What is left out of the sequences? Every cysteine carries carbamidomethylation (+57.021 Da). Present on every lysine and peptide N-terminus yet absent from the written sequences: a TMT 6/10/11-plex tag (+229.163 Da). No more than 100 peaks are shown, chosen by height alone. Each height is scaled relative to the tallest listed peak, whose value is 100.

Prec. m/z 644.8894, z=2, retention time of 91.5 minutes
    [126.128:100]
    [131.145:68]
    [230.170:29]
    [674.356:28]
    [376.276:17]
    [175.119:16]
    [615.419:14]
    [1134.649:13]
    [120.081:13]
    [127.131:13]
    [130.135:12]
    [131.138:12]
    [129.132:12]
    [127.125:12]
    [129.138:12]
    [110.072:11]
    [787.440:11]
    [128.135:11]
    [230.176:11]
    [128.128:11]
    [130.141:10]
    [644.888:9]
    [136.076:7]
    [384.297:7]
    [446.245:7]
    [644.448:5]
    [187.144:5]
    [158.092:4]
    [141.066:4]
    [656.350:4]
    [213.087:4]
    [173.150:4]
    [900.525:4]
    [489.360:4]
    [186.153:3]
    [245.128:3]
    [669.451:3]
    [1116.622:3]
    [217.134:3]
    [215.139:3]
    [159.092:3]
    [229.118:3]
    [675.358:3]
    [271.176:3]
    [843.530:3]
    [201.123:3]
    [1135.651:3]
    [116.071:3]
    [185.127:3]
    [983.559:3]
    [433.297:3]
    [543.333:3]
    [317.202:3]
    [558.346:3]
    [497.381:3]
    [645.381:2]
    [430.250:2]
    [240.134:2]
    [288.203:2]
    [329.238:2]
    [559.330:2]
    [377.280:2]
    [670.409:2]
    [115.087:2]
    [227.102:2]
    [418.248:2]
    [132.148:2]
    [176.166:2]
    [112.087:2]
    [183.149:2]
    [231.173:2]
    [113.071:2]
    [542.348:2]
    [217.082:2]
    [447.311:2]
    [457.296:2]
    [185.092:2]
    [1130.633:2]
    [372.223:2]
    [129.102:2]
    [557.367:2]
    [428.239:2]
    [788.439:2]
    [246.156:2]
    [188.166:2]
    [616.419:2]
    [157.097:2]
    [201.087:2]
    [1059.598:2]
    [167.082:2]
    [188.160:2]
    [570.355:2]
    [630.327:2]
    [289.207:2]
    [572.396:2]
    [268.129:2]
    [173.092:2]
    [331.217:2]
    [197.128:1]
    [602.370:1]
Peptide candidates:
1) SEIDLLTIR (0.99)
Modifications: only the fixed ones; Molecular formula: C54[13C]4H102N13[15N]O18; Precursor mass error: +3.2 ppm; Bond coverage: 8 of 8; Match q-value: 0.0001; Observed mass: 1287.764 Da; Order not fixed by the main ion series: none
Explained peaks:
imm. R-NH3 112.087
reporter 126.128
reporter 127.125
reporter 127.131
reporter 128.128
reporter 128.135
reporter 129.132
reporter 129.138
reporter 130.135
reporter 130.141
reporter 131.138
reporter 131.145
reporter isotope 132.148
y1-NH3 158.092
y1 175.119
cleaved tag 230.170
cleaved tag isotope 231.173
y2-NH3 271.176
y2 288.203
b1 317.202
y3-NH3 372.223
a2 418.248
b2-H2O 428.239
b2 446.245
b3 559.330
y5 615.419
y5 isotope 616.419
prec++ 644.888
b4-H2O 656.350
b4 674.356
b4 isotope 675.358
b5 787.440
b5 isotope 788.439
y7 843.530
b6 900.525
b7-H2O 983.559

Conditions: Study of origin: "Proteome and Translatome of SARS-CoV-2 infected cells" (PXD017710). Material from Homo sapiens was analysed. Sample conditions: run type: fraction series; material: cells; fraction: 3. Enzyme used for proteolysis: trypsin. The instrument in this experiment was Q Exactive HF; ions were fragmented by HCD.